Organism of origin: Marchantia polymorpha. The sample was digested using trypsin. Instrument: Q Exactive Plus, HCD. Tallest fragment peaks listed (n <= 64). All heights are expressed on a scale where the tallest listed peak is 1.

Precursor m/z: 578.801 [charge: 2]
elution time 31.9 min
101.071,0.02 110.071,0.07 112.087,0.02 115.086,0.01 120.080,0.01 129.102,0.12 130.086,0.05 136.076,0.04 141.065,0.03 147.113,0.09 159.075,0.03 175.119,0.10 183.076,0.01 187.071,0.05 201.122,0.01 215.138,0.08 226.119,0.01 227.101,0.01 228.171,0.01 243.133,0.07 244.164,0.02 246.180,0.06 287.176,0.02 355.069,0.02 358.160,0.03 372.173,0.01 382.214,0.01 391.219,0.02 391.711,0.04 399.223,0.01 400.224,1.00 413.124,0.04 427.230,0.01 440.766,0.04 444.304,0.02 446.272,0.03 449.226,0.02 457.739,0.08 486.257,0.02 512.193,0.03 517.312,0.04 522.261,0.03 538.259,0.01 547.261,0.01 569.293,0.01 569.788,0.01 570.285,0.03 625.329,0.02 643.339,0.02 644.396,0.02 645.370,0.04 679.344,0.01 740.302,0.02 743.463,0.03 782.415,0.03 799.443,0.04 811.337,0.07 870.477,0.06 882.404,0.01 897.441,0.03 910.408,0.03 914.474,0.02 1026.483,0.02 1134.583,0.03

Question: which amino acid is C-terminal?
The residue is arginine (R).

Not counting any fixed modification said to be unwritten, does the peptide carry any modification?
Nope.

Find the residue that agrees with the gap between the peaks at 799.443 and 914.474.
The two peaks differ by 115.031; this matches aspartate (D), residue mass 115.027.

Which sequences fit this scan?
IEDPEEIRR
Probability correct: 98%

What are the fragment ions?
175.12 → y1+
444.30 → y3+
287.18 → y4++
799.44 → y6+
400.22 → y6++
914.47 → y7+
457.74 → y7++
522.26 → y8++
243.13 → b2+
358.16 → b3+
782.42 → y6-NH3+
391.22 → y6-H2O++
391.71 → y6-NH3++
897.44 → y7-NH3+
449.23 → y7-NH3++
1026.48 → y8-NH3+
215.14 → a2+
569.79 → precursor-H2O++
570.29 → precursor-NH3++
227.10 → internal-PE
625.33 → internal-PEEIR
112.09 → Imm-R-NH3

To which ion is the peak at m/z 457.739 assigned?
Peak m/z 457.739 -> y7++: the last 7 residues (DPEEIRR), charge 2+.

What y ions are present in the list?
y1, y3, y4, y6, y7 and y8.